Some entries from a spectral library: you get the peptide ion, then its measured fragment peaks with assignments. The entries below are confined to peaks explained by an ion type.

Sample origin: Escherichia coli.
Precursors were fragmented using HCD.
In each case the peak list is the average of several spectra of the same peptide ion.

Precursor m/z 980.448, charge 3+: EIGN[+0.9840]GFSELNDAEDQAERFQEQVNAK
215.140, 100 [a2]
217.082, 5 [int. SE]
218.151, 11 [y2]
225.124, 25 [b2-H2O]
243.135, 15 [b2]
274.119, 5 [int. GFS-H2O]
282.146, 7 [b3-H2O]
292.131, 5 [int. GFS]
315.168, 9 [y3-NH3]
332.194, 27 [y3]
377.147, 6 [int. GN[+0.9840]GF]
431.264, 11 [y4]
454.192, 30 [b5-H2O]
559.323, 10 [y5]
601.263, 11 [b6-H2O]
724.375, 16 [y12++]
781.883, 11 [y13++]
846.405, 12 [y14++]
881.923, 32 [y15++]
939.440, 26 [y16++]
963.487, 8 [y8]
987.948, 9 [y17-NH3++]
996.461, 62 [y17++]
1053.002, 62 [y18++]
1108.521, 9 [y19-H2O++]
1117.528, 39 [y19++]
1119.584, 7 [y9]
1152.041, 7 [y20-H2O++]
1152.532, 16 [y20-NH3++]
1161.048, 91 [y20++]
1234.581, 23 [y21++]
1263.089, 24 [y22++]
1320.608, 14 [y23++]
1340.109, 7 [y24-H2O++]
1349.111, 40 [y24++]
1447.732, 12 [y12]
Probability correct: 99%

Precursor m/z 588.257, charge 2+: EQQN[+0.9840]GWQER
84.045, 50 [imm E-H2O]
101.071, 50 [imm Q]
102.055, 29 [a1]
158.092, 5 [y1-NH3]
159.092, 13 [imm W]
175.119, 51 [y1]
230.113, 4 [a2]
240.098, 94 [b2-H2O]
241.081, 13 [b2-NH3]
244.091, 7 [int. QN[+0.9840]]
257.124, 11 [int. QQ]
258.108, 26 [b2]
286.150, 4 [y2-H2O]
301.113, 4 [int. QN[+0.9840]G]
304.161, 41 [y2]
368.156, 18 [b3-H2O]
414.207, 6 [y3-H2O]
415.193, 16 [y3-NH3]
432.220, 51 [y3]
450.701, 25 [y7-H2O++]
514.730, 9 [y8-H2O++]
540.204, 4 [b5-H2O]
618.299, 29 [y4]
658.297, 4 [y5-NH3]
675.320, 66 [y5]
772.336, 7 [y6-H2O]
773.323, 10 [y6-NH3]
790.347, 100 [y6]
900.395, 9 [y7-H2O]
901.380, 30 [y7-NH3]
918.405, 64 [y7]
1029.442, 5 [y8-NH3]
Probability correct: 99%

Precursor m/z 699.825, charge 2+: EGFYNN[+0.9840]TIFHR
102.055, 6 [a1]
110.071, 18 [imm H]
112.087, 3 [imm R-NH3]
120.081, 100 [imm F]
136.076, 81 [imm Y]
158.092, 5 [y1-NH3]
159.077, 5 [a2]
169.061, 9 [b2-H2O]
175.119, 43 [y1]
187.072, 27 [b2]
187.144, 4 [int. TI-CO]
197.129, 6 [int. TI-H2O]
215.139, 5 [int. TI]
278.113, 6 [int. YN]
295.150, 12 [y2-NH3]
306.145, 4 [a3]
312.179, 16 [y2]
316.130, 5 [b3-H2O]
334.140, 13 [b3]
442.220, 7 [y3-NH3]
459.246, 21 [y3]
572.331, 12 [y4]
656.354, 4 [y5-NH3]
673.378, 42 [y5]
771.381, 5 [y6-NH3]
788.405, 31 [y6]
885.423, 9 [y7-NH3]
902.448, 34 [y7]
1048.490, 4 [y8-NH3]
1065.512, 15 [y8]
Probability correct: 99%

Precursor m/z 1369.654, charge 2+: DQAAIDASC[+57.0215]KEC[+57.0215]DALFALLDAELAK
218.150, 28 [y2]
244.093, 41 [b2]
315.130, 74 [b3]
331.234, 46 [y3]
386.167, 100 [b4]
460.278, 29 [y4]
499.251, 32 [b5]
531.315, 83 [y5]
614.276, 16 [b6]
646.342, 64 [y6]
685.313, 21 [b7]
759.426, 55 [y7]
768.309, 22 [b14++]
824.851, 21 [b15++]
872.511, 43 [y8]
898.383, 22 [b16++]
933.904, 33 [b17++]
943.547, 52 [y9]
990.448, 15 [b18++]
1063.024, 33 [y19++]
1090.618, 49 [y10]
1120.533, 23 [y20++]
1177.078, 16 [y21++]
1189.513, 25 [b11]
1203.703, 22 [y11]
1212.601, 20 [y22++]
1248.120, 17 [y23++]
1274.729, 49 [y12]
1303.636, 17 [y24-NH3++]
1312.147, 20 [y24++]
1360.658, 25 [p-H2O++]
1361.152, 49 [p-NH3++]
1389.761, 17 [y13]
1464.571, 34 [b13]
1549.793, 32 [y14]
1648.699, 27 [b15]
1678.842, 37 [y15]
1795.770, 21 [b16]
1806.926, 21 [y16]
1866.807, 18 [b17]
1966.976, 22 [y17]
1979.901, 18 [b18]
2054.015, 31 [y18]
2125.041, 21 [y19]
2208.000, 22 [b20]
2240.066, 32 [y20]
Probability correct: 99%